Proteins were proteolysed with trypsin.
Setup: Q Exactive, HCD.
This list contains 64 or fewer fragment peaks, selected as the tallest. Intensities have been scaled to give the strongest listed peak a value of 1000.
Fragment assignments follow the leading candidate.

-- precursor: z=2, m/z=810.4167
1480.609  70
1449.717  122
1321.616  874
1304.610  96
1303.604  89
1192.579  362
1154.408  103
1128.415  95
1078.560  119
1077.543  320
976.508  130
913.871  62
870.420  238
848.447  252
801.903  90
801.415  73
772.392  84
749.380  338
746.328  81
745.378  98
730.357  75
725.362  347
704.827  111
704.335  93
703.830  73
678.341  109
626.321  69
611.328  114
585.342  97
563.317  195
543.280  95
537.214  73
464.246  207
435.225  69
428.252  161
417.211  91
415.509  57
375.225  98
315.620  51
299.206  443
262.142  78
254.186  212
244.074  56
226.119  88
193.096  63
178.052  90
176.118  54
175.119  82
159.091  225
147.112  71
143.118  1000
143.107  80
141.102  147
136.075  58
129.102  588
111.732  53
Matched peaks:
y_1 +R: 175.119
y_4 +TTS: 464.246
y_5 +V: 563.317
y_6 +D: 678.341
y_7 +A: 749.380
y_8 +V: 848.447
y_9 +Q: 976.508
y_10 +T: 1077.543
y_11 +D: 1192.579
y_12 +E: 1321.616
y_13 +K: 1449.717
y_13(2+): 725.362
b_2 +(cam)-LK: 299.206
b_3 +E: 428.252
b_4 +D: 543.280
b_6 +TQ: 772.392
y_12-18: 1303.604
y_12-17: 1304.610
b_5-18: 626.321
a_1: 143.118
precursor-18(2+): 801.415
precursor-17(2+): 801.903
Sequence: (cam)-LKEDTQVADVTTSR
Chance of being right: 0.85
Modified residues: carbamidomethylation on the N-terminus
Formula: C66H114N20O27
Theoretical neutral mass: 1618.8162 Da
Precursor error: +1.6 ppm
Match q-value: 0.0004
Observed mass: 1618.819 Da
Order not fixed by the main ion series: T11-S13